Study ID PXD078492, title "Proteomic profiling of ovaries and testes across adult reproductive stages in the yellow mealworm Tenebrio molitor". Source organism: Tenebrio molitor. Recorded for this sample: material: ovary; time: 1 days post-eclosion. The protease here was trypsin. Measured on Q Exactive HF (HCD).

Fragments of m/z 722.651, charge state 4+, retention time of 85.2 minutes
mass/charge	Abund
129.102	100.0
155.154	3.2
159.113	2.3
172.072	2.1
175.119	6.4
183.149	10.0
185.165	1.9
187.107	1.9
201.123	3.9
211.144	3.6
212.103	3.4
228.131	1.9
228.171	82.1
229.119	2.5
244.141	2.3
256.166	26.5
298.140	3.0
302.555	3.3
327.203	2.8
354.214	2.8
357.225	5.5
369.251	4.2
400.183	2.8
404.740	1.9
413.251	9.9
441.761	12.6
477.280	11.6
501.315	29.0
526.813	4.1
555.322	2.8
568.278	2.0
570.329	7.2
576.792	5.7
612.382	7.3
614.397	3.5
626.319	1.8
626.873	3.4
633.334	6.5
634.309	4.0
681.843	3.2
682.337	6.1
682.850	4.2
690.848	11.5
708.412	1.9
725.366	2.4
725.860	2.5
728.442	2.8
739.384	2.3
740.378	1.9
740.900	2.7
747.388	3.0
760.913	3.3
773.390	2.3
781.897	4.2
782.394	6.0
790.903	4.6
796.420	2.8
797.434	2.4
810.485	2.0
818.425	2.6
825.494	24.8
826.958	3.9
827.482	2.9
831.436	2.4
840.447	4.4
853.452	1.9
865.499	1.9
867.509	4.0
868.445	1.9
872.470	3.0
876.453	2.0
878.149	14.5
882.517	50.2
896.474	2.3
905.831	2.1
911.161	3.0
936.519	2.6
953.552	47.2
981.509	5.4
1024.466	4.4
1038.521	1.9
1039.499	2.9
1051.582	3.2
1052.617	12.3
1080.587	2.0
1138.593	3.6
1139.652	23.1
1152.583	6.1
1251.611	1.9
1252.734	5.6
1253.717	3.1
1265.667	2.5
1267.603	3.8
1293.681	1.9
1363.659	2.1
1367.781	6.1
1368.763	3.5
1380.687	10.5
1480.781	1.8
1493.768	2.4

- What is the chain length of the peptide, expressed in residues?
  28 amino acid residues.

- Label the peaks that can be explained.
  175.119	y1
501.315	y4
614.397	y5
728.442	y6
825.494	y7
413.251	y7^2
882.517	y8
441.761	y8^2
953.552	y9
477.280	y9^2
1052.617	y10
526.813	y10^2
1139.652	y11
570.329	y11^2
1252.734	y12
626.873	y12^2
1138.593	y23^2
840.447	y25^3
878.149	y26^3
911.161	y27^3
256.166	b2
369.251	b3
612.382	b5
810.485	b7
867.509	b8
1051.582	b10
1293.681	b13
760.913	b15^2
818.425	b16^2
1080.587	b22^2
404.740	y7-NH3^2
865.499	y8-NH3
936.519	y9-NH3
129.102	a1
228.171	a2
159.113	SV-CO internal
172.072	GN internal
183.149	IP-CO internal
187.107	SV internal
201.123	IS internal
211.144	IP internal
212.103	PN internal
229.119	LD internal
244.141	SR internal
327.203	PTK internal
357.225	ISR internal
400.183	GNLD internal

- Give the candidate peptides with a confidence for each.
  [Carbamidomethyl]-VVISRPTGPSGQGNLDISVAGPNIPTKR
Est. probability: 85%
Also possible: something unlisted 15%

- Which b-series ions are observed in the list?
  b2, b3, b5, b7, b8, b10, b13, b15, b16 and b22.